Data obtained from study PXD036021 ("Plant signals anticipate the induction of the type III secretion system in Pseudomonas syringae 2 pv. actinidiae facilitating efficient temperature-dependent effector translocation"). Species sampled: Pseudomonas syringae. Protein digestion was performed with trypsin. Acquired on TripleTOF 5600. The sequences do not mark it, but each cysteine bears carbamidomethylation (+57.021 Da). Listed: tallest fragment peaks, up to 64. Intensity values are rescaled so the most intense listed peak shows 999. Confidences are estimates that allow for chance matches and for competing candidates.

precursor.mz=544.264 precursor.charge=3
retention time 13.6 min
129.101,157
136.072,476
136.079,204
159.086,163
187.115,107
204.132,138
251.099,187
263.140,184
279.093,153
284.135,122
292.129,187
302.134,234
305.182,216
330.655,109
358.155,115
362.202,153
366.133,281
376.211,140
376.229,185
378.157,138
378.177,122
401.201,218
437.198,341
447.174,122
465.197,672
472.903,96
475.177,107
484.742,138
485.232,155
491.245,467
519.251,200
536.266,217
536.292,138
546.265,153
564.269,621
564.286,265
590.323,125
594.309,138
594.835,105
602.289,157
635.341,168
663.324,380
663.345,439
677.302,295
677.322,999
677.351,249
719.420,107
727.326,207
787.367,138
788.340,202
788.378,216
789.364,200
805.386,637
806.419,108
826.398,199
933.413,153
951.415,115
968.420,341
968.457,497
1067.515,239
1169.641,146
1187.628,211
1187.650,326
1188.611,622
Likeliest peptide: VSDYVVYQWDATGK
Assignment confidence: almost certain, 99%
Competing matches: none in contention
Mods: none; Calculated monoisotopic mass: 1629.7675 Da; Matched intensity: 42%; Bond coverage: 9 of 13; Residues whose order the peaks leave open: V1-D3, D10-A11, G13-K14
Fragment annotation:
  129.101 y1-H2O
  204.132 y2
  302.134 b3
  305.182 y3
  330.655 y6-NH3 2+
  366.133 int SDY
  465.197 b4
  491.245 y5
  546.265 b5-H2O
  564.269 b5
  635.341 a6
  663.345 b6
  677.322 y6
  787.367 y7-H2O
  805.386 y7
  826.398 b7
  951.415 y8-NH3
  968.457 y8
  1067.515 y9